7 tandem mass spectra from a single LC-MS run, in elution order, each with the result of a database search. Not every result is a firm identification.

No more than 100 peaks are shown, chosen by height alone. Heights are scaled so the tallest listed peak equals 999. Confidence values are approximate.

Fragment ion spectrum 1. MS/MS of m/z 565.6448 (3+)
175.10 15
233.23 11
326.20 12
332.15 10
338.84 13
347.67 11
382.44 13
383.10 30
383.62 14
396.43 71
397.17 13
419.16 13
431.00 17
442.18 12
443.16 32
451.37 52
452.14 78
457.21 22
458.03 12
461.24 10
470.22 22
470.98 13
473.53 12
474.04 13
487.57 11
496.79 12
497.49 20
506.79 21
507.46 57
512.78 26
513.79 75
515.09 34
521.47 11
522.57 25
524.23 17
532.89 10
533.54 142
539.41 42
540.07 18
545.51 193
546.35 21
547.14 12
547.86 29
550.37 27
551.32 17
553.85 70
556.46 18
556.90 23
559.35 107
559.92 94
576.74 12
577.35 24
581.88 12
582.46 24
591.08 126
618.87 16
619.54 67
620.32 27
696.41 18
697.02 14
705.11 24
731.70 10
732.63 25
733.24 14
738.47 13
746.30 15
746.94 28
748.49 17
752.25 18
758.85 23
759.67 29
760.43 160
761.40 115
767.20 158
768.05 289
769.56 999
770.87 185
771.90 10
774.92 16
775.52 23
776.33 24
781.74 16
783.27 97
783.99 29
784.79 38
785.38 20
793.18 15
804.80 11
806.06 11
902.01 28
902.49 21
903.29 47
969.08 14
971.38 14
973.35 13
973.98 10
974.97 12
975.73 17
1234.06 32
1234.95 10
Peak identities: b12^2 760.43, b8^2 591.08, p-H2O^3 559.35, b9^2 619.54, b7^2 522.57, b4-NH3 775.52, y4 457.21, y9 902.49
Peptide: [+304.2071]-RPYAPGPHGPGQR via the M+1 peak (confidence 99%)

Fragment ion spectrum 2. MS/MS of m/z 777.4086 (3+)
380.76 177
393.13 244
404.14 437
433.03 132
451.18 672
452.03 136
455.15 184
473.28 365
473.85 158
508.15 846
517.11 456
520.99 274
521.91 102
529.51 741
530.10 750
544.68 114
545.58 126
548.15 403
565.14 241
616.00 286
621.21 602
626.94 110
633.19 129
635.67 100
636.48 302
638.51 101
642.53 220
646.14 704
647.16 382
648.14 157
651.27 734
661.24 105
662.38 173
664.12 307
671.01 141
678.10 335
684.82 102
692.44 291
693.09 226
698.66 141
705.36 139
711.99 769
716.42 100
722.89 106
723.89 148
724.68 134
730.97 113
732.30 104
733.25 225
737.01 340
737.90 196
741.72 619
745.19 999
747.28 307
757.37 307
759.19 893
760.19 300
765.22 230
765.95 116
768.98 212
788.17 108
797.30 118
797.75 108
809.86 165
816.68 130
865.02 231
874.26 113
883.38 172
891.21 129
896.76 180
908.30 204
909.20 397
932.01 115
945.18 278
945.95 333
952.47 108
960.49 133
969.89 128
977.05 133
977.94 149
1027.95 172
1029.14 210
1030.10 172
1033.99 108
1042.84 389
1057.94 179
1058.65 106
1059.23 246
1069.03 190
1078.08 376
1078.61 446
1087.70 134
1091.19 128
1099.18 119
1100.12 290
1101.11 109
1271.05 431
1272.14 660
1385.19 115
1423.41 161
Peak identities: b10^2 651.27, b16^2 1042.84, b17^2 1078.08, y6 737.01, y11^2 636.48, b9^2 616.00, y4 520.99, y3 393.13, y6+i 737.90, b1 or y7^2 433.03, y9 1099.18, b7 1058.65, y4+i 521.91
Peptide: [+304.2071]-QTLLGQIN[+0.9840]GAYQSEQFAR via the M+1 peak (confidence 35%)

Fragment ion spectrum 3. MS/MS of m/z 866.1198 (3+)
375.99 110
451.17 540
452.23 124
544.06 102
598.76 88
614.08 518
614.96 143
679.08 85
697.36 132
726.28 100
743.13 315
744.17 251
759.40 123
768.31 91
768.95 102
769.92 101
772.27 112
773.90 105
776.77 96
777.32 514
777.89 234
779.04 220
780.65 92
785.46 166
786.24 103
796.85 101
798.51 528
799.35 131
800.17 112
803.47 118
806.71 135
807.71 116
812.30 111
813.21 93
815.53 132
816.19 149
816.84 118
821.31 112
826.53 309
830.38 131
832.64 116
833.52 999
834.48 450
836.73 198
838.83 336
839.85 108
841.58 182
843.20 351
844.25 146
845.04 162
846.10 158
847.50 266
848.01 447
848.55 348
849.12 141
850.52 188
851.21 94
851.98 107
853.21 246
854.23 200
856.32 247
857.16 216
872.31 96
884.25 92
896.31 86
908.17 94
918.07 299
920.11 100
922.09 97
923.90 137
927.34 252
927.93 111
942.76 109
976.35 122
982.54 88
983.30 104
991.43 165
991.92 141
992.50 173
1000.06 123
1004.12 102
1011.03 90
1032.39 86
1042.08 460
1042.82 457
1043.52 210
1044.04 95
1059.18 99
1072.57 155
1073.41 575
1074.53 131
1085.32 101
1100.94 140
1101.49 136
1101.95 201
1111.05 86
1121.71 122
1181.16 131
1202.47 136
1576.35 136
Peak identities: b17^2 1073.41, y1 451.17, b12^2 798.51, y2 614.08, y11^2 777.32, b7 1042.08, y3 743.13, b13^2 826.53, y4 856.32, b16^2 991.43, y2+i 614.96, y7 1101.49, y1+i 452.23, b4 679.08
Peptide: [+304.2071]-SGTESEFPLQNTGSLEYK[+304.2071] via the M+1 peak (confidence 98%)

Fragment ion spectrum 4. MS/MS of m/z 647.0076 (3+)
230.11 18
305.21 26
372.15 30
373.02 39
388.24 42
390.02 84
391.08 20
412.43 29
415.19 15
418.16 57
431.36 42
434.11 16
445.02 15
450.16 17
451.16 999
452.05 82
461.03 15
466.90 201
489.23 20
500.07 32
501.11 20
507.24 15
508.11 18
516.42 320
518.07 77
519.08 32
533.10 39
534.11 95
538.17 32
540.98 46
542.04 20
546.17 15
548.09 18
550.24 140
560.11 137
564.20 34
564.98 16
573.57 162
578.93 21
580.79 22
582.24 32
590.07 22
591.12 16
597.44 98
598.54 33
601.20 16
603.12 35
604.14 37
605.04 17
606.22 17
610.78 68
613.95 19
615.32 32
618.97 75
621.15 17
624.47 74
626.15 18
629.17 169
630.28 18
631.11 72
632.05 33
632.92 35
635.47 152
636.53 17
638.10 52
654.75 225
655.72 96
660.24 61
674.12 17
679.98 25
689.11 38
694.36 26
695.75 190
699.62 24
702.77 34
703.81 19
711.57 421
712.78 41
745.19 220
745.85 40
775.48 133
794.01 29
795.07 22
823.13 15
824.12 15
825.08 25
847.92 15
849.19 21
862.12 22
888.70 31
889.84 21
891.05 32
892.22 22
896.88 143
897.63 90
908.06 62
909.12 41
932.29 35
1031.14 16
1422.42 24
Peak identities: b11^2 711.57, b8^2 516.42, b10^2 654.75, b7^2 466.90, b9^2 573.57, b14^2 896.88, b12^2 775.48, y3 390.02, y4 518.07, y5 631.11, b1 418.16, y3-NH3 373.02, b7 932.29, y5+i 632.05, y4+i 519.08, y4-H2O 500.07, y3+i 391.08
Peptide: [+304.2071]-IATVGDAVNYIQN[+0.9840]QQ (confidence 45%) or [+304.2071]-IATVGDAVNYIQNQ[+0.9840]Q (confidence 30%) or [+304.2071]-IATVGDAVNYIQNQQ[+0.9840] (confidence 10%)

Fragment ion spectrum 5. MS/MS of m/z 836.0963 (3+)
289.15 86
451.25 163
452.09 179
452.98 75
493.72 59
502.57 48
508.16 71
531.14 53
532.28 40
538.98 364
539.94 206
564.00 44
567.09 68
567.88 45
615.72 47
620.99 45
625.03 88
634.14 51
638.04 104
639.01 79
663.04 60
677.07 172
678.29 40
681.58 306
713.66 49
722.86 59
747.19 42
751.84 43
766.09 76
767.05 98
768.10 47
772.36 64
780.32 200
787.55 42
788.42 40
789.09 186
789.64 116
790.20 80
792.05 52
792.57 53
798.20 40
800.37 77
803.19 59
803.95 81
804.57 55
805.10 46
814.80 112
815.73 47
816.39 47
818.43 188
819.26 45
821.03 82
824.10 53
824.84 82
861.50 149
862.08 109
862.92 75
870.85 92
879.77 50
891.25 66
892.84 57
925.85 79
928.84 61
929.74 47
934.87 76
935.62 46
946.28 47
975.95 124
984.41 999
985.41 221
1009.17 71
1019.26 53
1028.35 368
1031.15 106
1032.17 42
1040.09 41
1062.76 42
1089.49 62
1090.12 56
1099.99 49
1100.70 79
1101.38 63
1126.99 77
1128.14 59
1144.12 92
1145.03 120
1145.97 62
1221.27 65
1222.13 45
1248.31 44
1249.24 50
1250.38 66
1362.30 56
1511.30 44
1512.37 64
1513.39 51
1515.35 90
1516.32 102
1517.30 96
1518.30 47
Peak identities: b15^2 984.41, y4 538.98, b10^2 681.58, b12^2 789.09, y3 452.09, b13-H2O^2 861.50, y5 638.04, y9 1144.12, y15-H2O^2 or b13^2 870.85, b9^2 625.03, y2 289.15, y6 766.09, y3+i 452.98, b6 891.25, b2 531.14, y15^2 879.77, b9 1248.31, b4 747.19
Peptide: [+304.2071]-LISEGSLEDINTYQVSYNR via the M+1 peak (confidence 85%)

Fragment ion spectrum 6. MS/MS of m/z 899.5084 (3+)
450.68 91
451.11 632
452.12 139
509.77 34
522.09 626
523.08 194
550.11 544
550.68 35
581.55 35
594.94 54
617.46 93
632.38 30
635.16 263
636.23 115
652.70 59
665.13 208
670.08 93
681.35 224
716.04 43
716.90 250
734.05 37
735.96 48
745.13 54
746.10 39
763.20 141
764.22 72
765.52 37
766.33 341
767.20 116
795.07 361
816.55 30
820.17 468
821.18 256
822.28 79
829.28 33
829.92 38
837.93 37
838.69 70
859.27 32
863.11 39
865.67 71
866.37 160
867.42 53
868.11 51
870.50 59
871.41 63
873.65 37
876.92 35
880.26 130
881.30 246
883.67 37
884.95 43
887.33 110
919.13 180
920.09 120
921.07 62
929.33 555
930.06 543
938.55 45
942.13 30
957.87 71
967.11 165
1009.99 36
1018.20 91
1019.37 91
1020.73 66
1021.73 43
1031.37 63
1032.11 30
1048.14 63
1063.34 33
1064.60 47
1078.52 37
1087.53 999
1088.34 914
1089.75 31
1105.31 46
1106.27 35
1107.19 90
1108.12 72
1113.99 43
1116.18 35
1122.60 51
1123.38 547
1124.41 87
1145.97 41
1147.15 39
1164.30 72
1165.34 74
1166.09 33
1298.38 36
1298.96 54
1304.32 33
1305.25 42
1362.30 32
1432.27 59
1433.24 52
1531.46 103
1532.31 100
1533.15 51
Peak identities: b21^2 1087.53, y1 451.11, y2 522.09, b18-H2O^2 or y18-H2O^2 929.33, b22^2 1123.38, b5 or y5 820.17, b15^2 795.07, b14^2 766.33, y3 635.16, b13^2 716.90, b12^2 681.35, y2+i 523.08, b6 919.13, b19^2 967.11, y4 763.20, y1+i 452.12, b6+i 920.09, y3+i 636.23, b14 1531.46, b14+i 1532.31, b7 1018.20, y4+i 764.22, b8 1105.31, b8+i 1106.27
Peptide: [+304.2071]-EGETVVVSGAAGAVGSTVGQIAK[+304.2071] via the M+1 peak (confidence 99%)

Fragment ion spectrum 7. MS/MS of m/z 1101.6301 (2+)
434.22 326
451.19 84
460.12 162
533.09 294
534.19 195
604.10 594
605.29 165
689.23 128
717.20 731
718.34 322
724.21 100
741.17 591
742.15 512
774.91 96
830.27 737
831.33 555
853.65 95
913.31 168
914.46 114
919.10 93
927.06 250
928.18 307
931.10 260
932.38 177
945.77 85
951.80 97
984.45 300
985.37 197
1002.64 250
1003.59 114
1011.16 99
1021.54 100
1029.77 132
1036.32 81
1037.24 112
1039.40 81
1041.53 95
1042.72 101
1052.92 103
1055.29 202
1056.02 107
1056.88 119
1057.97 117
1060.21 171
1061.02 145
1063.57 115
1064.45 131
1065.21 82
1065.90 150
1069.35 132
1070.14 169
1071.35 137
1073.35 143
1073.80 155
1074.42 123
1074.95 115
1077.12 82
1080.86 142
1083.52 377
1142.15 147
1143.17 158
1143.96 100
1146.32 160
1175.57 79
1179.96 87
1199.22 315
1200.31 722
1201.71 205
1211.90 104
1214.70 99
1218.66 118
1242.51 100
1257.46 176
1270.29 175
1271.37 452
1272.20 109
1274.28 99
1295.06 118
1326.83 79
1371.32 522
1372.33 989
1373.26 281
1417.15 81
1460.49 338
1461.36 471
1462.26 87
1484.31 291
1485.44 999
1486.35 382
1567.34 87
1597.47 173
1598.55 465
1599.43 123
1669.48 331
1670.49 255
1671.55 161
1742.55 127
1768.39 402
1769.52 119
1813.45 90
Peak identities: b5 830.27, b4 717.20, b3 604.10, y7 741.17, y14 1371.32, b12 1460.49, b1 434.22, b4+i 718.34, y12 1199.22, b7-H2O 984.45, b2 533.09, y10 1055.29, b7-H2O+i 985.37, b10-NH3 1257.46, y13 1270.29, y16 1597.47, b6-H2O 913.31, b3+i 605.29, y4 460.12, b9 1146.32, a4 689.23, b6-H2O+i 914.46, y7-NH3 724.21, b8-H2O 1041.53
Peptide: [+304.2071]-EVAIITAGSQGEPLAALTR via the M+1 peak (confidence 98%)

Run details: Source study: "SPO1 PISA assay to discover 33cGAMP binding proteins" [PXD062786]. The biological material was derived from Bacillus phage SPO1. The study asks which proteins in Bacillus phage SPO1-infected cell lysate bind the bacterial immune signal 3′3′-cGAMP, as part of discovering the anti-CBASS protein Acb4. Lysates were incubated with buffer, 3′3′-cGAMP or 3′3′-cGG, heated across a temperature gradient, and the soluble proteins were compared by TMT-multiplexed proteome integral solubility alteration (PISA) proteomics. Infected lysate plus ligand (200 µM) heated 48–58 °C; soluble fraction reduced, alkylated, precipitated, trypsin/LysC digested, TMTpro 16-plex labelled, pooled, high-pH fractionated (6); Orbitrap Eclipse with FAIMS, 180-min nanoLC, SPS-MS3 quantification. Experimental condition: material: phage-infected cell lysate; extract: soluble protein after heat treatment (PISA); multiplexed conditions: buffer control, 3′3′-cGAMP 200 µM, 3′3′-cGG 200 µM; heat gradient 48–58 °C. The proteins were cleaved with trypsin. Acquisition details: instrument Orbitrap Eclipse, fragmentation CID. Fragments were measured at unit resolution, so match them within 0.5 m/z.